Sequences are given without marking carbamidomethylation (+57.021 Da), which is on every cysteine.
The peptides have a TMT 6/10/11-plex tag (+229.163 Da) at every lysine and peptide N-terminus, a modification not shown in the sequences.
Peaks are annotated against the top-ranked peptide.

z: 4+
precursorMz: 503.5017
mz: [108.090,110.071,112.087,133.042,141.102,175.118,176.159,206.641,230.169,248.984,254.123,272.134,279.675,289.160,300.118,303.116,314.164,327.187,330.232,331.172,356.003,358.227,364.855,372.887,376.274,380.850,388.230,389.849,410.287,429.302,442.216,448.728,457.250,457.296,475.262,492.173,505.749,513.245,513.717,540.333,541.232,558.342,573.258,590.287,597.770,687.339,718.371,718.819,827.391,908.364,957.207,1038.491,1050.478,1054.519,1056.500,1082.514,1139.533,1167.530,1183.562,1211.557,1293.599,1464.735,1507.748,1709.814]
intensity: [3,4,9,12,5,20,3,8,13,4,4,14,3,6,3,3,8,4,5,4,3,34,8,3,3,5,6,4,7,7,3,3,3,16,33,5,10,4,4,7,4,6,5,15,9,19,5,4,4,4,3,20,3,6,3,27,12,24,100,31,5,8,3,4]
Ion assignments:
- 1183.562: a8
- 358.227: b1
- 475.262: y4
- 1211.557: b8
- 175.118: y1
- 687.339: y6
- 457.296: b2
- 590.287: y5
- 272.134: y2-17
- 230.169: tag ion
- 133.042: immonium C(cam)
- 597.770: y10^2
- 112.087: immonium R-17
- 540.333: b3-18
- 429.302: a2
- 289.160: y2
- 388.230: y3
- 558.342: b3
- 1293.599: y11
- 573.258: y5-17
- 718.371: b4
- 330.232: a1
- 718.819: y12-17^2
- 541.232: y9^2
- 827.391: y14^2
- 457.250: y4-18
- 300.118: int(PDS)
Putative IDs:
* QVTCVINELPDSVNR + a potassium ion in place of a proton (+37.956 Da) (site open) 0.90
Protein: Uncharacterized protein (NEMVEDRAFT_v1g88221, A7RNI7)

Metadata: Source organism: Nematostella vectensis. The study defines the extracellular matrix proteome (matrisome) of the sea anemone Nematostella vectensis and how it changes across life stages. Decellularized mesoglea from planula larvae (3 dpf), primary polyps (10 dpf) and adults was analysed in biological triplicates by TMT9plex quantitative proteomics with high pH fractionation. Experimental condition: material: decellularized mesoglea (extracellular matrix). Enzyme: trypsin. The measurements were made on Q Exactive.